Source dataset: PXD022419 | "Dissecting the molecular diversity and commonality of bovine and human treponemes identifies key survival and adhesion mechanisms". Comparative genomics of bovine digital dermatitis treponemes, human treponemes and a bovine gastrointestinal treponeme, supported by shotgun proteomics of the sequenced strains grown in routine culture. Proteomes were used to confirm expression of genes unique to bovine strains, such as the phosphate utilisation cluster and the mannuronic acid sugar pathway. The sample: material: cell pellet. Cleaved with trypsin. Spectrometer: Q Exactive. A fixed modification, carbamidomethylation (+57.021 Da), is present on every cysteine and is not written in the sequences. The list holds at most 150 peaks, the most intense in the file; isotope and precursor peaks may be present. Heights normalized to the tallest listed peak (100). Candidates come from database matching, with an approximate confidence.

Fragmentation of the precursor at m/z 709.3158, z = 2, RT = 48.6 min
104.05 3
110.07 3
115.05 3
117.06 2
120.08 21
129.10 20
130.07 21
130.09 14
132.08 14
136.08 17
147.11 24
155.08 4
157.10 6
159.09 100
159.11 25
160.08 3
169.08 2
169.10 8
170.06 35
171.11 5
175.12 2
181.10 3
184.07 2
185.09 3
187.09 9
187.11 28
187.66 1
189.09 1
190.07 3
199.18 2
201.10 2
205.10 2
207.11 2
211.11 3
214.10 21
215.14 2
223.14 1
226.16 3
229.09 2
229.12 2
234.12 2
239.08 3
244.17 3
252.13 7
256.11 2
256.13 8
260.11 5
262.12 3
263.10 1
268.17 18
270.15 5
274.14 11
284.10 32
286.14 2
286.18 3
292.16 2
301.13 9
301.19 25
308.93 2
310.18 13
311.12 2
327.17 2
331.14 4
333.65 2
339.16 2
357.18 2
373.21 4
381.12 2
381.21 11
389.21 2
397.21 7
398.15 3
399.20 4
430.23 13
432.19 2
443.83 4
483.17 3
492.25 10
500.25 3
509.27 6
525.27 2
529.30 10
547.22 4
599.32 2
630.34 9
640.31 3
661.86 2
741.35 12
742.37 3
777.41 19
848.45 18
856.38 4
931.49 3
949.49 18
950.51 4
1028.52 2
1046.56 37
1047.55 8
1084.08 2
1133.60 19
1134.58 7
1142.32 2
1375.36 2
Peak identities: 147.11 (y1 +K); 310.18 (y2 +Y); 381.21 (y3 +A); 509.27 (y4 +Q); 640.31 (y5 +M); 741.35 (y6 +T); 856.38 (y7 +D); 301.13 (b2 +WN); 129.10 (y1-H2O); 130.09 (y1-NH3); 292.16 (y2-H2O); 492.25 (y4-NH3); 284.10 (b2-NH3); 398.15 (b3-NH3); 331.14 (int. MQA); 432.19 (int. TMQA); 104.05 (imm(M)); 120.08 (imm(F)); 136.08 (imm(Y)); 159.09 (imm(W))
Best candidate: WNNFDTMQAYK
Conf.: 99%
Competing matches: -
Modified residues: none
Formula: C64H88N16O19S
Calculated monoisotopic mass: 1416.6132 Da
Matched intensity: 36%
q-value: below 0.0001
Protein: Glucose-6-phosphate isomerase (pgi, A0A0B7H033)
Location: 3-13
Precursor neutral mass: 1416.617 Da
Residues the ladder does not order: W1-N2, N3-F4
Probably co-isolated: VSVSPTAFTVEGPK [z=2] - 187.11 (b2); 244.17 (y2); 286.18 (b3); 301.19 (y3); 373.21 (b4); 430.23 (y4); 529.30 (y5); 630.34 (y6); 777.41 (y7); 848.45 (y8); 1046.56 (y10)